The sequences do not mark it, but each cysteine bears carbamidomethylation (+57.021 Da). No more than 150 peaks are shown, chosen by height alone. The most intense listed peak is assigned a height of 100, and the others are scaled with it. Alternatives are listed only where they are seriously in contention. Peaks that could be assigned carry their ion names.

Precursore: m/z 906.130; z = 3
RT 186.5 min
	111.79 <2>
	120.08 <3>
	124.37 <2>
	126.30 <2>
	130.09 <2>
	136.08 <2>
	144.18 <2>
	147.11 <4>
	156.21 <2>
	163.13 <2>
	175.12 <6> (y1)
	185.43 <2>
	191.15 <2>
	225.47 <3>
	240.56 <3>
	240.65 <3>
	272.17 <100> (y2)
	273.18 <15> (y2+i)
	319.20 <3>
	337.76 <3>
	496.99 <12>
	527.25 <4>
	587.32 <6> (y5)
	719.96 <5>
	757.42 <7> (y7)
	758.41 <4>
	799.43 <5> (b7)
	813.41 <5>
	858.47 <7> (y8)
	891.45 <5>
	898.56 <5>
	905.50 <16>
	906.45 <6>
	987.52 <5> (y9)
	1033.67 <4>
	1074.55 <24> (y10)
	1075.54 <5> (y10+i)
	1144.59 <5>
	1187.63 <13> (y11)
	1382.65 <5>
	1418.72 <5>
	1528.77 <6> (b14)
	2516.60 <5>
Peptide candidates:
1. IERETGINTGSQELLSETGISLDPR as its M+1 isotope	low, 55%
2. IERETGIN[+0.9840]TGSQELLSETGISLDPR	very low, 15%
3. IERETGINTGSQ[+0.9840]ELLSETGISLDPR	very low, 15%
Protein match: Inhibitor of nuclear factor kappa-B kinase subunit alpha (CHUK, O15111)
Location: 341-365

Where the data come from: Sample source (organism): Homo sapiens. Sample conditions: strain: HEK293T; material: cells; method: Q Exactive, data-dependent MS/MS. Proteolysis was carried out with trypsin. Fragmentation method: HCD.